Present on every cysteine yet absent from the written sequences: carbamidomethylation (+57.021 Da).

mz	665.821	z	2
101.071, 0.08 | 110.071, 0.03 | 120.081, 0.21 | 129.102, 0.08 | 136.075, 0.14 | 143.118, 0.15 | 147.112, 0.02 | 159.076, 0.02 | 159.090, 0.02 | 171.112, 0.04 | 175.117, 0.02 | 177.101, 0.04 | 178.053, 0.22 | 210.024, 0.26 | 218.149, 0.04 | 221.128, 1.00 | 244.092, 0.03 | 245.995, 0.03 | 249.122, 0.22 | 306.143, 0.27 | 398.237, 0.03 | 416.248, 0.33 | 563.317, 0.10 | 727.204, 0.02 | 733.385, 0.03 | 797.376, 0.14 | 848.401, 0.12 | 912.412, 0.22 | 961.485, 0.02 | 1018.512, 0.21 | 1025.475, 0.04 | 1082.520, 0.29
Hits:
#1 TFGLDSM[+15.9949]FPTAK, high
Chemical formula: C60H91N13O19S; Theoretical neutral mass: 1329.6275 Da; Share of listed intensity explained: 75%; Cleavages seen: 8 of 11; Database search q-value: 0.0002; Order taken from the database: T1-F2, S6-M7, P9-T10
Fragment ions: 120.081 (imm. F), 129.102 (y1-H2O), 143.118 (internal GL-CO), 147.112 (y1), 171.112 (internal GL), 218.149 (y2), 221.128 (a2), 249.122 (b2), 306.143 (b3), 398.237 (y4-H2O), 416.248 (y4), 563.317 (y5), 733.385 (y7-CH4SO), 797.376 (y7), 912.412 (y8), 1018.512 (y10-CH4SO), 1082.520 (y10)

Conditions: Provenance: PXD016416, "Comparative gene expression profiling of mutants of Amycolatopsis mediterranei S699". This one is from Amycolatopsis mediterranei S699. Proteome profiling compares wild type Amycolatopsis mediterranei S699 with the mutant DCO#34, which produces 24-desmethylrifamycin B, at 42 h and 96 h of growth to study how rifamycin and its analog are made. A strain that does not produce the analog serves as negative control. Protein cleavage by trypsin. Mass spectrometer used: Q Exactive.